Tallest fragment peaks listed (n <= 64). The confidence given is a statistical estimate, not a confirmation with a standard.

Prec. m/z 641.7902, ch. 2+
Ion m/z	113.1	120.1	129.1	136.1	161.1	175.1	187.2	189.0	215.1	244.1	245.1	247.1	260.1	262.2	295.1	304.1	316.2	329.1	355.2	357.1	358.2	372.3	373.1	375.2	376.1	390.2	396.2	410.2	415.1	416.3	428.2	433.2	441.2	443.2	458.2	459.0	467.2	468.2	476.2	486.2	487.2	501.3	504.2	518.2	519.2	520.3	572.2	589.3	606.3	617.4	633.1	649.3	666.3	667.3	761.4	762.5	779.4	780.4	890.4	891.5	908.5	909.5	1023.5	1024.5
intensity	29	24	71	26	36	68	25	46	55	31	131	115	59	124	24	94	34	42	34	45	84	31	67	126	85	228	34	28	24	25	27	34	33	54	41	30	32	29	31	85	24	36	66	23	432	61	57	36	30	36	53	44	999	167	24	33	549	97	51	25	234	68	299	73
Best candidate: AGMDELFEQSR
Chance of being right: 0.99
Alternative assignments: none found
PTMs: none | Molecular formula: C53H83N15O20S | Error: -0.1 ppm | Cleavages seen: 10 of 10 | Observed mass: 1281.566 Da
Fragment matches: imm F (120.1); b2 (129.1); y1 (175.1); y2-H2O (244.1); y2-NH3 (245.1); b3 (260.1); y2 (262.2); b4-H2O (357.1); b4-NH3 (358.2); y3-NH3 (373.1); b4 (375.2); y3 (390.2); a5 (476.2); b5-H2O (486.2); b5-H2O iso1 (487.2); y4-H2O (501.3); b5 (504.2); y4 (519.2); y4 iso1 (520.3); a6 (589.3); y10²⁺ (606.3); b6 (617.4); y5-NH3 (649.3); y5 (666.3); y5 iso1 (667.3); y6-H2O (761.4); y6-NH3 (762.5); y6 (779.4); y6 iso1 (780.4); y7-H2O (890.4); y7 (908.5); y7 iso1 (909.5); y8 (1023.5); y8 iso1 (1024.5)

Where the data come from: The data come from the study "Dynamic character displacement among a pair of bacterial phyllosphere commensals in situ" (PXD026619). Organisms in this study: Rhizobium sp. Leaf68 and Sphingomonas sp. Leaf257. enzyme=trypsin. Instrument: Orbitrap Fusion, HCD. MS2 resolution: low (0.5 m/z tolerance).